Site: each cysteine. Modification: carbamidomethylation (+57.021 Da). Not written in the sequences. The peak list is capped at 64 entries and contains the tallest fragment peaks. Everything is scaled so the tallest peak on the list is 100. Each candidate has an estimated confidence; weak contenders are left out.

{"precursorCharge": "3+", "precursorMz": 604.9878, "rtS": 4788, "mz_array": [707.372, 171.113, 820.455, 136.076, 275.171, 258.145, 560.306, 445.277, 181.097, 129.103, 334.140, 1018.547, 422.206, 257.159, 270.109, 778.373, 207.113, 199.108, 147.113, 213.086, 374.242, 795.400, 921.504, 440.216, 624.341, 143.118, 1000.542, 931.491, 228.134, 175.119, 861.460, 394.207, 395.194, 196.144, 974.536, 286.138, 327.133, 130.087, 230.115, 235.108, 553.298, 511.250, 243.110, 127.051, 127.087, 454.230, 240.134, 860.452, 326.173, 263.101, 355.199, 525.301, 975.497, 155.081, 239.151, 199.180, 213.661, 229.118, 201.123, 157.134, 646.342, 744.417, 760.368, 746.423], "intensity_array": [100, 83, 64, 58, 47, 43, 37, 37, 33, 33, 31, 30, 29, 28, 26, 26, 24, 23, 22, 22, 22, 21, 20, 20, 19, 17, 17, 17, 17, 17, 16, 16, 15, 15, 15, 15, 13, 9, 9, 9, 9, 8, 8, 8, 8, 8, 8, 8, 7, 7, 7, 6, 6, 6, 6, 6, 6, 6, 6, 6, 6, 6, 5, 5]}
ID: LGGPDLAGNPTLFDAVQK (very strong)
Molecular formula: C81H129N21O26
Monoisotopic mass: 1811.9418 Da
Precursor error: -0.1 ppm
Explained intensity: 75%
Protein: Probable transcriptional regulatory protein F6W70_08635 (F6W70_08635, A0A4Y4BB00)
Residues: 38-55
Peak identities:
707.372  y6
171.113  b2
820.455  y7
275.171  y2
258.145  y2-NH3
560.306  y5
445.277  y4
181.097  internal PT-H2O
129.103  y1-H2O
334.140  internal FDA
422.206  b5-H2O
257.159  y2-H2O
270.109  internal GPD
778.373  b9-NH3
199.108  internal PT
147.113  y1
213.086  internal PD
374.242  y3
795.400  b9
921.504  y8
440.216  b5
624.341  b7
143.118  a2
1000.542  y9-H2O
228.134  b3
286.138  internal DAV
327.133  internal GGPD
130.087  y1-NH3
235.108  internal FD-CO
553.298  b6
243.110  internal AGN
127.087  internal GP-CO
454.230  internal PDLAG
326.173  internal PDL
263.101  internal FD
525.301  a6
975.497  b11-H2O
155.081  internal GP
229.118  internal DL
201.123  internal DL-CO

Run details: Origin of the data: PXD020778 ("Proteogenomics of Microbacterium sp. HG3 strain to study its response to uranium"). The specimen is from Microbacterium sp. Recorded for this sample: strain: HG3. Protease for the digest: trypsin. Spectra were acquired on Q Exactive HF.